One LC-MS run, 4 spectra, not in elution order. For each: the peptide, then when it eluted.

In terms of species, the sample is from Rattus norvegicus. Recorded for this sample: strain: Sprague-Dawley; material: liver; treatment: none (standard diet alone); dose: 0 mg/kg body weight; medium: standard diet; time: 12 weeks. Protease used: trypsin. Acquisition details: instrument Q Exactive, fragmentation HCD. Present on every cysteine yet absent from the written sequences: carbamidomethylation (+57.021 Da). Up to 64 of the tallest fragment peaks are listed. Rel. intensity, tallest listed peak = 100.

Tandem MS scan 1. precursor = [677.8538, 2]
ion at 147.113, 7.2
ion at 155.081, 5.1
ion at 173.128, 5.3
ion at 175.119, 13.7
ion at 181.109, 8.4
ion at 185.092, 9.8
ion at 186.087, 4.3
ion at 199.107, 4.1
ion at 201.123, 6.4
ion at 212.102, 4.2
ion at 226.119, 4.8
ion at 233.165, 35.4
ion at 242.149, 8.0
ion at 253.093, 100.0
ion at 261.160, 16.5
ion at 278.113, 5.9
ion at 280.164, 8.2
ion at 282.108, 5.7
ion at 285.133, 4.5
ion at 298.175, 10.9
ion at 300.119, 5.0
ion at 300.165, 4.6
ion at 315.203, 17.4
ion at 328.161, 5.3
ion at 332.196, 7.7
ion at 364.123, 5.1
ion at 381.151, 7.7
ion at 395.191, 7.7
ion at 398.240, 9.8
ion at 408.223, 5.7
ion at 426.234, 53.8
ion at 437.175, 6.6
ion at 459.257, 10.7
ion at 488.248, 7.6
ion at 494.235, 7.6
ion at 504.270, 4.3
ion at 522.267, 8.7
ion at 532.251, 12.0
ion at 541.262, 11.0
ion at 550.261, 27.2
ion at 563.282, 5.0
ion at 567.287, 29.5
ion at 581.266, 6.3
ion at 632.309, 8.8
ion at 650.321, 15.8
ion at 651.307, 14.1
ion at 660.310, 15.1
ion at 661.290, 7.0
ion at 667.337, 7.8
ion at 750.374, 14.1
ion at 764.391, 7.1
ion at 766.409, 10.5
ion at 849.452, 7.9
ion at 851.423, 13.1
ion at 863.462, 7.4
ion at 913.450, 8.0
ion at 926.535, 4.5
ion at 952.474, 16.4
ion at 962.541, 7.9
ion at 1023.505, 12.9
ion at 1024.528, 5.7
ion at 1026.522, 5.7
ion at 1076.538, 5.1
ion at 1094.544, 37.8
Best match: FIAATSLYSPER
Reliability: 99%
Other contenders: none
Peak identities: 175.12 = y1; 233.17 = a2; 261.16 = b2; 332.20 = b3; 488.25 = y4; 651.31 = y5; 764.39 = y6; 849.45 = b8-18; 851.42 = y7; 952.47 = y8; 1023.51 = y9; 1076.54 = y10-18; 1094.54 = y10
RT (min): 92.2

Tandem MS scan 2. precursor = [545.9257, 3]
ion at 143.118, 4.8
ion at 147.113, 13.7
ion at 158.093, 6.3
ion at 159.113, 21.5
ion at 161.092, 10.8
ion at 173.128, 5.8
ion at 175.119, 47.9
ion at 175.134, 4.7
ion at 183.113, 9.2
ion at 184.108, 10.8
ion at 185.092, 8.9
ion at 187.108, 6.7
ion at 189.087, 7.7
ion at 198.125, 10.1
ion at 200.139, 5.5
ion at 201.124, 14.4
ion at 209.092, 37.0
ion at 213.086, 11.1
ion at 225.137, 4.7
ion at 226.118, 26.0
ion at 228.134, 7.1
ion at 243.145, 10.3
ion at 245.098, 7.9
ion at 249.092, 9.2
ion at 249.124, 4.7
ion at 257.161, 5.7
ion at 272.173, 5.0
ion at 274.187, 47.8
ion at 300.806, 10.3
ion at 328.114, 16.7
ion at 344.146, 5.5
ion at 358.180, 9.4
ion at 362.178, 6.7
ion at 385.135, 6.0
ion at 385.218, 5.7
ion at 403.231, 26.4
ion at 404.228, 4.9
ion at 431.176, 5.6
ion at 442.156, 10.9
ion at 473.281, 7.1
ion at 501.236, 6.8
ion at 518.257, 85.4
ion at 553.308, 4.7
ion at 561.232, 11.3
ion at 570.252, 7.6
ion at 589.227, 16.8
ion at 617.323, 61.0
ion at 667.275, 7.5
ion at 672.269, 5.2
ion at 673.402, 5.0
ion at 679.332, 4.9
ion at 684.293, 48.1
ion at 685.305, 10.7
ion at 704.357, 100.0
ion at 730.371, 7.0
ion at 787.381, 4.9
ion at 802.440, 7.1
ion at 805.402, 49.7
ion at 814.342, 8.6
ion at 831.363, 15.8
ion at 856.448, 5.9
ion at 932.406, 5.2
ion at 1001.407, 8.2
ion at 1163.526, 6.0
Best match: NKPDN[+0.9840]GGFTSVDEVR
Reliability: 95%
Other contenders: none
Peak identities: 158.09 = y1-17; 159.11 = int SV-28; 161.09 = int TS-28; 175.12 = y1; 185.09 = int PD-28; 187.11 = int SV; 189.09 = int TS; 213.09 = int PD; 225.14 = b2-18; 226.12 = b2-17; 243.15 = b2; 249.12 = int FT; 257.16 = y2-17; 274.19 = y2; 328.11 = int PDN[+0.9840]; 344.15 = int VDE; 385.14 = int PDN[+0.9840]G; 385.22 = y3-18; 403.23 = y3; 431.18 = int SVDE; 442.16 = int PDN[+0.9840]GG; 518.26 = y4; 570.25 = b5; 589.23 = int PDN[+0.9840]GGF; 617.32 = y5; 684.29 = b7; 704.36 = y6; 805.40 = y7; 814.34 = b8-17; 831.36 = b8; 932.41 = b9; 1163.53 = y11-18
RT (min): 60.1

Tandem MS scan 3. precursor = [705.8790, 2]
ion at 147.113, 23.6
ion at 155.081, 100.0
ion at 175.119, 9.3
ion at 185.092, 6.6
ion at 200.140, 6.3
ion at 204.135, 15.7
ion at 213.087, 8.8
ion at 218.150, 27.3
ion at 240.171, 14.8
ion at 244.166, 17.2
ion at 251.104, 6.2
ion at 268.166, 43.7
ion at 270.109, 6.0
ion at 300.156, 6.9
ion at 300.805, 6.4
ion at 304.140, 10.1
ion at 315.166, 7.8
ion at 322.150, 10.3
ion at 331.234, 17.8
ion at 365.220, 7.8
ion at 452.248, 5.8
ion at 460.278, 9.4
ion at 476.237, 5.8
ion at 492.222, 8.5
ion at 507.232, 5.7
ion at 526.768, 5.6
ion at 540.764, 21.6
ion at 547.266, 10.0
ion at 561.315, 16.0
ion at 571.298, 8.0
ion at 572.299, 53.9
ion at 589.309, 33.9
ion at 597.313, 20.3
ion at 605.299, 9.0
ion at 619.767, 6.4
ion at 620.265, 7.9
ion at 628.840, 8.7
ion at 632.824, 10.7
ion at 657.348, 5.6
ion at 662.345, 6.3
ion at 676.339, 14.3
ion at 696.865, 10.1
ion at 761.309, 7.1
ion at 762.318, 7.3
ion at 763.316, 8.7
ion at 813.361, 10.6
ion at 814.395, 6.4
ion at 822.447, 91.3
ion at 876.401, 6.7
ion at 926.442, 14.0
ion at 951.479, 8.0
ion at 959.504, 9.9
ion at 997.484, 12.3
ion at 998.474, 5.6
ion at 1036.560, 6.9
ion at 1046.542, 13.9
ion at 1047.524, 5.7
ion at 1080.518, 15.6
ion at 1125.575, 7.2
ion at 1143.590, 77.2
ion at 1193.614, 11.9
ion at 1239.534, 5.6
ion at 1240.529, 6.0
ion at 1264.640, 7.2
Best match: PGLPSHPQHELAK
Reliability: 99%
Other contenders: none
Peak identities: 147.11 = y1; 155.08 = b2; 185.09 = int PS; 200.14 = y2-18; 218.15 = y2; 240.17 = a3; 268.17 = b3; 304.14 = int PSH-18; 322.15 = int PSH; 331.23 = y3; 365.22 = b4; 452.25 = b5; 460.28 = y4; 492.22 = int PQHE; 540.76 = b10(2+); 547.27 = int PSHPQ; 561.32 = a6; 571.30 = b6-18; 572.30 = y10(2+); 589.31 = b6; 628.84 = y11(2+); 632.82 = b12(2+); 657.35 = y12(2+); 676.34 = int PQHELA; 822.45 = y7; 951.48 = b9; 959.50 = y8; 1046.54 = y9; 1080.52 = b10; 1125.58 = y10-18; 1143.59 = y10; 1193.61 = b11; 1264.64 = b12
RT (min): 71.7

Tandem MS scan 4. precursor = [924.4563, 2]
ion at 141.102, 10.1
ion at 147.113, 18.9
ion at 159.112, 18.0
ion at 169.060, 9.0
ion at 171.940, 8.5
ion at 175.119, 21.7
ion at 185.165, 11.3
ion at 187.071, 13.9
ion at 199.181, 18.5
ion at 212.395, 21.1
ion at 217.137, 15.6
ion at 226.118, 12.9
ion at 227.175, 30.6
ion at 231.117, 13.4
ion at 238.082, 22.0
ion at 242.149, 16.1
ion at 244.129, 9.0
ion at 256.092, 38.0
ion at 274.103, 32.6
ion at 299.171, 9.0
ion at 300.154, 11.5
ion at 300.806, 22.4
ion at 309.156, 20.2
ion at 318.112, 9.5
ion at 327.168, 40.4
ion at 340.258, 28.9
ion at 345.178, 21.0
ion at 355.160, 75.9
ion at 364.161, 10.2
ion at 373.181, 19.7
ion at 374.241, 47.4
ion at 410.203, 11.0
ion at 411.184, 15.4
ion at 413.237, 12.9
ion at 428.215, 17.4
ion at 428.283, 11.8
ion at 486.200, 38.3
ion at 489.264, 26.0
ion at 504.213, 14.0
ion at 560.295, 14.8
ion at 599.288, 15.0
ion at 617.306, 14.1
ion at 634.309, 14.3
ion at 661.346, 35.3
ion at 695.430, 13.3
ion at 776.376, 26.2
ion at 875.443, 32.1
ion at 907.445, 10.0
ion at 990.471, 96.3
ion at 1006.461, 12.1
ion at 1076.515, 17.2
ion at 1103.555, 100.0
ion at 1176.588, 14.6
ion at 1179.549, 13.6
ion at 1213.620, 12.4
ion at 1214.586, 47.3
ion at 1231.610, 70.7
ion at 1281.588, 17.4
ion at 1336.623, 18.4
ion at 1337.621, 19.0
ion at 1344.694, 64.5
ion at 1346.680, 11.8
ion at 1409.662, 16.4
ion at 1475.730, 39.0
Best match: EGSVMLQIDVDTAN[+0.9840]GGLK
Reliability: 99%
Other contenders: none
Peak identities: 147.11 = y1; 169.06 = b2-18; 187.07 = b2; 226.12 = int GSV-18; 231.12 = int VM; 242.15 = int LQ; 244.13 = int GSV; 256.09 = b3-18; 274.10 = b3; 355.16 = b4-18; 374.24 = y4; 486.20 = b5-18; 489.26 = y5; 504.21 = b5; 560.30 = y6; 599.29 = b6-18; 661.35 = y7; 776.38 = y8; 875.44 = y9; 990.47 = y10; 1103.56 = y11; 1214.59 = y12-17; 1231.61 = y12; 1344.69 = y13; 1475.73 = y14
RT (min): 115.7